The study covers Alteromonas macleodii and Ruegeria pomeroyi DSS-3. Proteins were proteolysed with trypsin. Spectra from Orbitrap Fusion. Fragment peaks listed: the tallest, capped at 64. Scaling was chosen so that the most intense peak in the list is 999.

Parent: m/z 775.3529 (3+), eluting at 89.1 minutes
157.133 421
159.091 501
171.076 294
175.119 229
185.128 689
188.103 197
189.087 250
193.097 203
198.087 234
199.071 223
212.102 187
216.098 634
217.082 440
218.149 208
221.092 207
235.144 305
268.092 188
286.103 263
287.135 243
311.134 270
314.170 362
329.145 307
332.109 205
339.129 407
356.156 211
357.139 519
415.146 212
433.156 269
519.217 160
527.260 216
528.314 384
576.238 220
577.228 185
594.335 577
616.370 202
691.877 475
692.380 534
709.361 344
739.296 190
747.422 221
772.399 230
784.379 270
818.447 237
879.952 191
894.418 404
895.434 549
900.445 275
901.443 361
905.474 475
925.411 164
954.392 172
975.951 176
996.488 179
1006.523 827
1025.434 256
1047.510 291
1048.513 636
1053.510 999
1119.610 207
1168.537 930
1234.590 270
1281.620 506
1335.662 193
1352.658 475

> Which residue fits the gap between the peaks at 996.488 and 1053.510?
It works out to 57.022, which fits glycine (G) (residue mass 57.021).

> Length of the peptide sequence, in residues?
Length: 20 residues.

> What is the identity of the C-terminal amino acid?
Lysine, written K.

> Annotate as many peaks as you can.
m/z 594.335: y4
m/z 709.361: y5
m/z 895.434: y6
m/z 996.488: y7
m/z 1053.510: y8
m/z 527.260: y8++
m/z 1168.537: y9
m/z 1281.620: y10
m/z 1352.658: y11
m/z 784.379: y13++
m/z 894.418: y15++
m/z 975.951: y16++
m/z 216.098: b2
m/z 198.087: b2-H2O
m/z 199.071: b2-NH3
m/z 286.103: b3-NH3
m/z 356.156: b4-H2O
m/z 357.139: b4-NH3
m/z 519.217: b5-H2O
m/z 576.238: b6-H2O
m/z 577.228: b6-NH3
m/z 954.392: b9-H2O
m/z 1025.434: b10-H2O
m/z 188.103: a2
m/z 193.097: int(YG-CO)
m/z 221.092: int(YG)
m/z 287.135: int(SQA)
m/z 159.091: immonium W

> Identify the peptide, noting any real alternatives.
1) QSSAYGYSQALDGTWDQYRK (probable)
Likely co-fragmented peptide: LAEWFEENPNVAK, 2+, precursor 773.88. Ions: b2 185.128, y2 218.149, b3 314.170, y5 528.314, y8 900.445, y9 1047.510